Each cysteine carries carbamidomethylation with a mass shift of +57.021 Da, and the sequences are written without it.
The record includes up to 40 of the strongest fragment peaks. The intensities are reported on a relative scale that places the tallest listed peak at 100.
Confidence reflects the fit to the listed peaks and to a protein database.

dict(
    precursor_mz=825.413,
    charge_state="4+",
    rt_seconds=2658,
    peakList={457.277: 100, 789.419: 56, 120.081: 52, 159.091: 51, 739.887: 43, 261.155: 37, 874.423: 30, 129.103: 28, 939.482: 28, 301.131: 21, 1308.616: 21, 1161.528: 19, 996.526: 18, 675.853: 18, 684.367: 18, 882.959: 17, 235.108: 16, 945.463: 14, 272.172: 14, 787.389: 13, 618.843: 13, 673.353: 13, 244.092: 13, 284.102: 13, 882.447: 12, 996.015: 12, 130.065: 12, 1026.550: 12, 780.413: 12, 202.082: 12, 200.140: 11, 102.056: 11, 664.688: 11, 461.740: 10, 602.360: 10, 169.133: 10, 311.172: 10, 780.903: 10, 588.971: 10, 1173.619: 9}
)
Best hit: NSLKVHNESILDQVWNIFSEASNSEPVNK 99%
Mods: none
Molecular formula: C144H224N40O49
Monoisotopic mass: 3297.6266 Da
Intensity explained: 79%
Bonds covered: 15 of 28
Protein's organism: Homo sapiens
Measured neutral mass: 3297.623 Da
Residues whose order the peaks leave open: N1-S2, L3-E8, S9-D12, S19-E20, S24-E25, P26-V27, N28-K29
Explained peaks: 102.056 (immonium E), 120.081 (immonium F), 129.103 (y1-H2O), 159.091 (immonium W), 202.082 (b2), 235.108 (internal-FS), 244.092 (internal-NE), 261.155 (y2), 301.131 (internal-WN), 311.172 (internal-PVN), 457.277 (y4), 461.740 (b8++), 673.353 (y6), 675.853 (b12++), 739.887 (b13++), 780.413 (b14-H2O++), 780.903 (b14-NH3++), 787.389 (y7), 789.419 (b14++), 874.423 (y8), 882.447 (b15++), 939.482 (b16++), 945.463 (y9), 996.015 (b17++), 1161.528 (y11), 1308.616 (y12)

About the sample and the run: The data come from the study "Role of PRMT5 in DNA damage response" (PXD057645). Source organism: Homo sapiens. The study examines PRMT5, a symmetric arginine dimethyltransferase, and its interacting nuclear and mitochondrial proteins in human cells, and evaluates arginine methylation of these partners. Protein cleavage by trypsin. Instrument: Orbitrap Exploris 240 (fragmentation by HCD).